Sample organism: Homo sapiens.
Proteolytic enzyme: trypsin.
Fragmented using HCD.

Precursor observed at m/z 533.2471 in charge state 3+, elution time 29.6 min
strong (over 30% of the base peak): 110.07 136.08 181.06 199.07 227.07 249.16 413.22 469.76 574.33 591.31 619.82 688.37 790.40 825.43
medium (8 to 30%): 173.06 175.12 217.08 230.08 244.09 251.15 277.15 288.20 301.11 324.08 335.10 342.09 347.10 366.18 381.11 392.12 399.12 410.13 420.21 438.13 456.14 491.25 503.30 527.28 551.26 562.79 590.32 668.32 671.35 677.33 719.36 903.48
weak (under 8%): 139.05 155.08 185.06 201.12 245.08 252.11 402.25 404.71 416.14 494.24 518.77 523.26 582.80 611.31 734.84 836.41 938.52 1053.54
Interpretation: EDDGGADLHNATNLR (99%)
Modified residues: none
Chemical formula: C63H100N22O27
Calculated monoisotopic mass: 1596.7128 Da
Precursor error: +4.2 ppm
Matched intensity: 63%
Protein: Uncharacterized protein KIAA0930 (KIAA0930, Q6ICG6)
Species: Homo sapiens
Annotation:
| m/z | ion |
|---|---|
| 110.07 | imm H |
| 173.06 | int. DG |
| 175.12 | y1 |
| 217.08 | a2 |
| 227.07 | b2-H2O |
| 230.08 | int. DGG |
| 244.09 | int. GAD |
| 245.08 | b2 |
| 251.15 | int. LH |
| 252.11 | int. HN |
| 288.20 | y2 |
| 301.11 | int. DGGA |
| 342.09 | b3-H2O |
| 366.18 | int. DLH |
| 399.12 | b4-H2O |
| 402.25 | y3 |
| 404.71 | y7-NH3²⁺ |
| 413.22 | y7²⁺ |
| 456.14 | b5-H2O |
| 469.76 | y8²⁺ |
| 503.30 | y4 |
| 518.77 | y9-NH3²⁺ |
| 527.28 | y9²⁺ |
| 562.79 | y10²⁺ |
| 574.33 | y5 |
| 582.80 | y11-NH3²⁺ |
| 591.31 | y11²⁺ |
| 611.31 | y12-NH3²⁺ |
| 619.82 | y12²⁺ |
| 668.32 | y13-H2O²⁺ |
| 671.35 | y6-NH3 |
| 677.33 | y13²⁺ |
| 688.37 | y6 |
| 734.84 | y14²⁺ |
| 825.43 | y7 |
| 938.52 | y8 |
| 1053.54 | y9 |